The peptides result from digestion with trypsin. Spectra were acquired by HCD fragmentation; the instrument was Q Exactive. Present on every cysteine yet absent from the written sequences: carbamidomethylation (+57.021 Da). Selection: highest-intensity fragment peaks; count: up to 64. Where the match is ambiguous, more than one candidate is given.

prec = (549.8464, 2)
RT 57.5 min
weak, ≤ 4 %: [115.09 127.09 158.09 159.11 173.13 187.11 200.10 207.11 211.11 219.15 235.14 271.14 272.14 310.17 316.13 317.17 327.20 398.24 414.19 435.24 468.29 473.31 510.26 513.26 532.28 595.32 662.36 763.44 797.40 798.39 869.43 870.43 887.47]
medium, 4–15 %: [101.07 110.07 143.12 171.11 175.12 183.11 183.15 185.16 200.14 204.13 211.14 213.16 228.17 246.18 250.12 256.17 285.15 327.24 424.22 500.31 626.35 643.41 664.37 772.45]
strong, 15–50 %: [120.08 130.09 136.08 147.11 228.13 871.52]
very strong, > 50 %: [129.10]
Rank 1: VKVEGINIVK (0.60); or VKVEGLNLVK (0.35)
I/L variants: identical fragment masses.
Identified fragments (first sequence): 129.10: y(1)-H2O, 147.11: y(1), 871.52: y(8), 130.09: y(1)-NH3, 228.17: b(2), 772.45: y(7), 500.31: y(9)++, 246.18: y(2), 643.41: y(6), 285.15: int GIN, 211.14: b(2)-NH3, 327.24: b(3), 473.31: y(4), 327.20: int NIV, 414.19: int EGIN, 398.24: int GINI